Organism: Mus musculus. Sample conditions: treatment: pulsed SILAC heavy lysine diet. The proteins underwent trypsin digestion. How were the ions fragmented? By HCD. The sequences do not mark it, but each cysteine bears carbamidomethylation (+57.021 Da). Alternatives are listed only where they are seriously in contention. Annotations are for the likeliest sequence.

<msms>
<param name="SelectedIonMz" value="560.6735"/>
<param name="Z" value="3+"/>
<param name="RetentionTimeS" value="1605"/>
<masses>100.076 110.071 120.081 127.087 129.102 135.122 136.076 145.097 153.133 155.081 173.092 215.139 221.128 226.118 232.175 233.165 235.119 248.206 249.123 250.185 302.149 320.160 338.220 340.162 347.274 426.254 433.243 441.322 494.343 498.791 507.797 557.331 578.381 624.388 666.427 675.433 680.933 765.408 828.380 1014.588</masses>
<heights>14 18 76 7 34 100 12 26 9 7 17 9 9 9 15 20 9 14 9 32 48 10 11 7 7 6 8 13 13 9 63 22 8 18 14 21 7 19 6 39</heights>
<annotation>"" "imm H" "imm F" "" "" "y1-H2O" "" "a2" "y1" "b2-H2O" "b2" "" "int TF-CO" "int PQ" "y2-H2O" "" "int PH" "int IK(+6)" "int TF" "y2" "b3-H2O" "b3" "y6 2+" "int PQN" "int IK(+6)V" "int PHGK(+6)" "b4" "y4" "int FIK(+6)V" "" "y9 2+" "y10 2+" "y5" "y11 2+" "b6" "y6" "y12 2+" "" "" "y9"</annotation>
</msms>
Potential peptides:
1. ATFIK(+6)VPQNPHGK(+6)PK(+6) (near certain, 99%)
Modified residues: a heavy SILAC label on K5, a heavy SILAC label on K13 and a heavy SILAC label on K15
Matched intensity: 84%
Backbone bonds with an ion: 10 of 14
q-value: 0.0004
From protein: Nucleolin (Ncl, P09405)
Location: 510-524
Measured neutral mass: 1678.999 Da
Residues the ladder does not order: A1-T2, P7-N9, G12-K13